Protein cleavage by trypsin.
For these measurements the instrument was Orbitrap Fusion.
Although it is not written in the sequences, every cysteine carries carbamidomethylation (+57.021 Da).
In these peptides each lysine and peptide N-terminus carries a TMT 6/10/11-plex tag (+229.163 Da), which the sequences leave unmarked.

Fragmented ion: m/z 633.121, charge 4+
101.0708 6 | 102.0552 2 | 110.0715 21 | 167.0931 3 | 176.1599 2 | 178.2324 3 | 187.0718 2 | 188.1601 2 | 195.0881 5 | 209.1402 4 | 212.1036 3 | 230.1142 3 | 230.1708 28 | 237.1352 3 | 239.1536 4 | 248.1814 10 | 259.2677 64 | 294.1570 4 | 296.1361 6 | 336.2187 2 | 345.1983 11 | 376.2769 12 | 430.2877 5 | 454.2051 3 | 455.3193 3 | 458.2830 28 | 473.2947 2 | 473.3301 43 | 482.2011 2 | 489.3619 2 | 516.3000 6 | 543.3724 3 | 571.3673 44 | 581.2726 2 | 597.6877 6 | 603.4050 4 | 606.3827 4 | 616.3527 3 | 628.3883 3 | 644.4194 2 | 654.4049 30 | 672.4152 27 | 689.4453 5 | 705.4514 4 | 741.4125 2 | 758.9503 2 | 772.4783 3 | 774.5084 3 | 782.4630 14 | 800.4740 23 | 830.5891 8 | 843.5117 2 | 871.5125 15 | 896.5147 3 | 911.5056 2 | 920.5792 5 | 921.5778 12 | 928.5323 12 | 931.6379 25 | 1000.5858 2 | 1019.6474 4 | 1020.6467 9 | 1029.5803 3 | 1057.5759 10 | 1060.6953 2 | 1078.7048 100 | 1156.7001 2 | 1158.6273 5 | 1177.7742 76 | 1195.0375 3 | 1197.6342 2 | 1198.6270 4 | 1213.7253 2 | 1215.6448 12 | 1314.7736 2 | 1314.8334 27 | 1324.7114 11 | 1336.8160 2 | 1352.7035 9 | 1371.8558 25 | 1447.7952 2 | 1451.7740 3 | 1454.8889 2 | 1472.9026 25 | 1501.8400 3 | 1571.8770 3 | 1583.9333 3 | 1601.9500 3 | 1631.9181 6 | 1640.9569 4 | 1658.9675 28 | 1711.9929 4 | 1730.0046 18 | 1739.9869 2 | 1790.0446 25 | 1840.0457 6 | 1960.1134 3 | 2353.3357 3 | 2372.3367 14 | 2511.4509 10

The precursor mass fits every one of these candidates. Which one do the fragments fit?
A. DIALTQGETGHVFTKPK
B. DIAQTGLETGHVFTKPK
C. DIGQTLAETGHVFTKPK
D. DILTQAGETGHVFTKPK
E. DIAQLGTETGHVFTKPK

Candidate D. Matching b and y ions: 20 for A, 18 for B, 18 for C, 24 for D and 18 for E.

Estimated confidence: 0.99
Annotated peaks: [(1078.7048, "y5"), (1177.7742, "y6"), (571.3673, "b3"), (473.3301, "y2"), (654.4049, "b4-H2O"), (230.1708, "whole tag"), (1658.9675, "y11"), (458.2830, "b2"), (672.4152, "b4"), (1314.8334, "y7"), (1371.8558, "y8"), (931.6379, "y4"), (1472.9026, "y9"), (800.4740, "b5"), (110.0715, "H immonium"), (1730.0046, "y12"), (871.5125, "b6"), (782.4630, "b5-H2O"), (1215.6448, "b10"), (928.5323, "b7"), (376.2769, "y1"), (345.1983, "b1"), (1324.7114, "a11"), (1057.5759, "b8"), (1352.7035, "b11"), (830.5891, "y3"), (1840.0457, "y13-H2O"), (101.0708, "Q immonium"), (296.1361, "int(TGH)"), (195.0881, "int(GH)"), (430.2877, "a2"), (1158.6273, "b9"), (606.3827, "int(FTK)"), (209.1402, "int(HV-CO)"), (1640.9569, "y11-H2O"), (1711.9929, "y12-H2O"), (705.4514, "int(VFTK)"), (1198.6270, "b10-NH3"), (294.1570, "int(GHV)"), (167.0931, "int(GH-CO)"), (237.1352, "int(HV)"), (230.1142, "int(TQ)"), (455.3193, "y2-H2O"), (1583.9333, "y10-H2O"), (543.3724, "a3"), (1029.5803, "a8"), (212.1036, "int(TQ-H2O)"), (1601.9500, "y10"), (1451.7740, "b12"), (772.4783, "a5"), (187.0718, "int(GE)"), (1454.8889, "y9-H2O"), (911.5056, "b7-NH3"), (843.5117, "a6"), (1197.6342, "b10-H2O"), (102.0552, "E immonium"), (1060.6953, "y5-H2O"), (644.4194, "a4")]